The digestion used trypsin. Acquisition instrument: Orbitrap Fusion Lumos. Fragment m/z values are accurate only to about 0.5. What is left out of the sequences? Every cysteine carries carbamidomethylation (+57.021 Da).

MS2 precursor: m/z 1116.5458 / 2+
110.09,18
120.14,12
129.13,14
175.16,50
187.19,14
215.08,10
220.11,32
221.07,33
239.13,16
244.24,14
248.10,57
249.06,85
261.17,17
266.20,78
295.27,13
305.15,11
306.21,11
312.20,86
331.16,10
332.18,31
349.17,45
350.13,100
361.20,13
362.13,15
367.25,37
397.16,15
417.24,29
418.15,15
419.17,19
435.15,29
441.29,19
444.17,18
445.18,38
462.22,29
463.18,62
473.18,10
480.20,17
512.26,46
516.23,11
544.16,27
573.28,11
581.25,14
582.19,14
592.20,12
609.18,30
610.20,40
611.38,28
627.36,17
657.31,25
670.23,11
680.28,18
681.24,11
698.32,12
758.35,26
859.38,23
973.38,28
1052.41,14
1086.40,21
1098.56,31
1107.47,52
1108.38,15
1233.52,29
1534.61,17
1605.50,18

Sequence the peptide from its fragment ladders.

For precursor m/z 1116.5458 and charge 2+: neutral mass 2231.077 Da.

Reading from the C-terminal end, the y series starts at water plus a proton (19.018):
y1 175.16: +156.14 = R
y2 312.20: +137.04 = H
y3 441.29: +129.09 = E
y4 512.26: +70.97 = A
y5 611.38: +99.12 = V
y6 758.35: +146.97 = F
y7 859.38: +101.03 = T
y8 973.38: +114.00 = N
y10 1233.52: +260.14 = tentatively E + M, or F + L/I, or L/I + M(+15.99), or P + Y, order unknown
y ion 1534.61: +301.09 = tentatively D + W, order unknown
Gap between the last y ion and the whole peptide (MH+): 697.47 = an unassigned stretch

b series, N-terminal end first, starting from the mass of a proton (1.007):
b2 266.20: +265.19 = tentatively H + K/Q, order unknown
b3 367.25: +101.05 = T
b4 480.20: +112.95 = L/I
b5 627.36: +147.16 = F
b6 698.32: +70.96 = A

From these steps alone: <265.19>TLFA<301.09><260.14>NTFVAEHR. L stands for leucine or isoleucine, which have the same mass.

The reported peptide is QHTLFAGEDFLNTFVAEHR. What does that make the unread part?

265.19 Da is QH, whose residues add up to 265.117.
301.09 Da is GED, whose residues add up to 301.091.
260.14 Da is FL, whose residues add up to 260.152.
The whole peptide comes to 2231.076 Da, against 2231.077 measured.

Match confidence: confident, 99%
Fragment assignments: {"110.09": "imm(H)", "120.14": "imm(F)", "175.16": "y1", "248.10": "b2-H2O", "249.06": "b2-NH3", "266.20": "b2", "295.27": "y2-NH3", "312.20": "y2", "349.17": "b3-H2O", "350.13": "b3-NH3", "367.25": "b3", "441.29": "y3", "462.22": "b4-H2O", "463.18": "b4-NH3", "480.20": "b4", "512.26": "y4", "611.38": "y5", "627.36": "b5", "680.28": "b6-H2O", "698.32": "b6", "758.35": "y6", "859.38": "y7", "973.38": "y8", "1107.47": "prec-H2O^2", "1233.52": "y10", "1534.61": "y13"}